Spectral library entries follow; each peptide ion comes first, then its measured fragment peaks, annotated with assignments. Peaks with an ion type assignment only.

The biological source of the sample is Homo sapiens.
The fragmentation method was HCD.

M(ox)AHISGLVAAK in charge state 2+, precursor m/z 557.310
```
645.398 = 100% "y7"
129.103 = 85% "y1-H2O"
110.072 = 78% "imm(H)"
758.483 = 67% "y8"
147.114 = 61% "y1"
289.189 = 61% "y3"
130.087 = 50% "y1-NH3"
292.142 = 47% "b3-CH4SO"
726.362 = 43% "b7"
356.140 = 41% "b3"
218.151 = 41% "y2"
223.156 = 34% "int. HI-CO"
251.151 = 31% "int. HI"
662.369 = 25% "b7-CH4SO"
209.105 = 24% "int. AH"
441.232 = 24% "a4"
200.140 = 23% "y2-H2O"
338.128 = 21% "b3-H2O"
388.257 = 12% "y4"
219.082 = 11% "b2"
761.432 = 11% "b8-CH4SO"
258.147 = 10% "int. ISG"
698.368 = 10% "a7"
613.277 = 9% "b6"
191.086 = 8% "a2"
469.228 = 8% "b4"
201.125 = 8% "y2-NH3"
341.220 = 7% "int. GLVA"
895.550 = 7% "y9"
357.216 = 7% "int. SGLV"
405.225 = 6% "b4-CH4SO"
322.190 = 6% "int. AHI"
155.082 = 5% "b2-CH4SO"
171.113 = 5% "int. GL"
```
Posterior probability: 99%

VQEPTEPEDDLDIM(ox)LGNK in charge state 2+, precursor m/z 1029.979
```
1375.642 = 100% "y12"
228.134 = 87% "b2"
1311.643 = 64% "y12-CH4SO"
310.140 = 63% "int. EPT-H2O"
328.150 = 44% "int. EPT"
181.097 = 38% "int. PT-H2O"
357.177 = 38% "b3"
578.297 = 32% "y5"
688.324 = 32% "y12++"
211.108 = 31% "b2-NH3"
199.108 = 30% "int. PT"
691.381 = 28% "y6"
685.268 = 26% "int. PEDDLD"
258.108 = 25% "int. QE"
318.177 = 23% "y3"
431.261 = 23% "y4"
514.299 = 23% "y5-CH4SO"
851.896 = 22% "y15++"
227.103 = 22% "int. EP"
806.408 = 19% "y7"
129.102 = 19% "y1-H2O"
457.156 = 18% "int. PEDD"
1638.786 = 16% "y15-CH4SO"
231.098 = 15% "int. TE"
1702.786 = 14% "y15"
919.492 = 14% "y8"
213.087 = 14% "int. TE-H2O"
1034.520 = 14% "y9"
627.382 = 13% "y6-CH4SO"
171.113 = 13% "int. LG"
209.092 = 13% "int. EP-H2O"
1149.545 = 13% "y10"
684.320 = 13% "b6"
342.130 = 12% "int. PED"
147.113 = 11% "y1"
201.123 = 11% "int. DL-CO"
102.055 = 10% "imm(E)"
261.156 = 10% "y2"
970.521 = 9% "y9-CH4SO"
666.310 = 9% "b6-H2O"
742.412 = 9% "y7-CH4SO"
229.118 = 9% "int. DL"
1504.681 = 8% "y13"
240.097 = 8% "int. QE-H2O"
656.324 = 8% "a6"
570.240 = 8% "int. PEDDL"
855.495 = 8% "y8-CH4SO"
819.897 = 7% "y15-CH4SO++"
344.145 = 7% "int. DDL"
340.151 = 7% "b3-NH3"
457.192 = 7% "int. EPTE"
245.077 = 6% "int. ED"
355.161 = 6% "int. QEP"
1278.590 = 6% "y11"
1357.628 = 6% "y12-H2O"
537.267 = 6% "b5-H2O"
101.071 = 6% "imm(Q)"
555.277 = 5% "b5"
200.139 = 5% "a2"
669.273 = 5% "int. PTEPED"
842.891 = 5% "y15-H2O++"
1214.589 = 5% "y11-CH4SO"
1440.689 = 5% "y13-CH4SO"
459.172 = 5% "int. DDLD"
203.103 = 5% "int. TE-CO"
1605.731 = 5% "y14"
230.113 = 5% "int. QE-CO"
261.127 = 4% "int. IM(ox)"
339.166 = 4% "b3-H2O"
244.129 = 4% "y2-NH3"
```
Posterior probability: 99%